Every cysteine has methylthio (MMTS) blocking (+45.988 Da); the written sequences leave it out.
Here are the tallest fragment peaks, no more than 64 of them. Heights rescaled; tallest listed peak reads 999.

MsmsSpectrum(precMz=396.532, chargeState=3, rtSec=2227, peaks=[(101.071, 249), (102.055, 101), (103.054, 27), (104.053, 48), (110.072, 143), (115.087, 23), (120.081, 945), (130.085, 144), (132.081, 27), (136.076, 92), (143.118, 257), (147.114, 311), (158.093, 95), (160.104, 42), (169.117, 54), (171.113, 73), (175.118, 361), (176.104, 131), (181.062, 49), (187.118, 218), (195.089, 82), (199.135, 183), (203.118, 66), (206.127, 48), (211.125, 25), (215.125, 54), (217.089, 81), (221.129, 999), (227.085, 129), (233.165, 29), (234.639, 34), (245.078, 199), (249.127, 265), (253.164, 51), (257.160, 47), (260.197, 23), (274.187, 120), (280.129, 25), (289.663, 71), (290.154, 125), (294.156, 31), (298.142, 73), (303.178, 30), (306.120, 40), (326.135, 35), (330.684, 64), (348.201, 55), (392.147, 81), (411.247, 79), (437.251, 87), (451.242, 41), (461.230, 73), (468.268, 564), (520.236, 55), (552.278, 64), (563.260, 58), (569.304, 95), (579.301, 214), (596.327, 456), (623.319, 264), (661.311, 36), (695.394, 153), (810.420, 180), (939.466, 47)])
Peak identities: 175.118 -> y1; 274.187 -> y2; 411.247 -> y3; 206.127 -> y3²⁺; 468.268 -> y4; 234.639 -> y4²⁺; 596.327 -> y5; 695.394 -> y6; 348.201 -> y6²⁺; 810.420 -> y7; 939.466 -> y8; 249.127 -> b2; 158.093 -> y1-NH3; 257.160 -> y2-NH3; 451.242 -> y4-NH3; 579.301 -> y5-NH3; 290.154 -> y5-NH3²⁺; 461.230 -> y8-H2O²⁺; 221.129 -> a2; 195.089 -> int. GH; 245.078 -> int. ED; 294.156 -> int. GHV; 392.147 -> int. FED; 101.071 -> imm(Q); 102.055 -> imm(E); 110.072 -> imm(H); 120.081 -> imm(F)
Proposed sequence: TFEDVQGHVR - secure
Modified residues: none
Calculated mass: 1186.5731 Da
Intensity explained: 65%
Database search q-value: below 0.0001
Order not shown by the fragments: T1-F2

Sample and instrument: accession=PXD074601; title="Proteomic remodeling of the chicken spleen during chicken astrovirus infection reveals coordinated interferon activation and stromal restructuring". In terms of species, the sample is from Gallus gallus. Recorded for this sample: strain: specific-pathogen-free White Leghorn; material: spleen; time: 4 days post-infection. The enzyme used for digestion was trypsin. The instrument was Q Exactive.